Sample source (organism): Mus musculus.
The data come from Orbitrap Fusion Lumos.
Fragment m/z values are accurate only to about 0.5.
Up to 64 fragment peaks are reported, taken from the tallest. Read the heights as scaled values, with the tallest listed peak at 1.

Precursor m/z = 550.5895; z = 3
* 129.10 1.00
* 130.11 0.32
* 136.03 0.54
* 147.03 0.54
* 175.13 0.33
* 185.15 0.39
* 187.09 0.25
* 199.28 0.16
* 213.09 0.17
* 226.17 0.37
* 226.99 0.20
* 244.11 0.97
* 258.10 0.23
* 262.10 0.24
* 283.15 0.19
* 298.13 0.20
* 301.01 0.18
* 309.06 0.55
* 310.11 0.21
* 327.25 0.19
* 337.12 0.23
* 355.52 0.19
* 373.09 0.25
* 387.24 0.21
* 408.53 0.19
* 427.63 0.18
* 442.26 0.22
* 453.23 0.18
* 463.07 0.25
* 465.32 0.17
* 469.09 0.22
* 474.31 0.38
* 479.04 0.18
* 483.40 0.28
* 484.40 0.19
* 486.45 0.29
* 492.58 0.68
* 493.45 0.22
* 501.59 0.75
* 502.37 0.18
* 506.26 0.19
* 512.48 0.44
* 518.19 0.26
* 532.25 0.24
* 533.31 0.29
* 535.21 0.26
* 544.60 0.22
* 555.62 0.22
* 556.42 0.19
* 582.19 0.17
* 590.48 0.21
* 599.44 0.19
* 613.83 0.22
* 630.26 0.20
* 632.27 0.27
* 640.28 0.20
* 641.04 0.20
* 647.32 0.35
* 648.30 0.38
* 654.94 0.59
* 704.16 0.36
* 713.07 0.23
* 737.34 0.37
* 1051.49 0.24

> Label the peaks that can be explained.
147.03 [y1+], 244.11 [y2+], 469.09 [y4+], 463.07 [y8++], 309.06 [y8+++], 258.10 [b2+], 213.09 [b3++], 704.16 [b12++], 129.10 [y1-H2O+], 226.17 [y2-H2O+], 327.25 [b3-H3PO4+], 442.26 [b4-H3PO4+], 654.94 [b12-H3PO4++], 582.19 [y5+ or b10-H2O++], 544.60 [parent-H2O+++]

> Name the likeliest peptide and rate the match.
{"KES(+79.97)DGEEGRLPQPK": "confident"}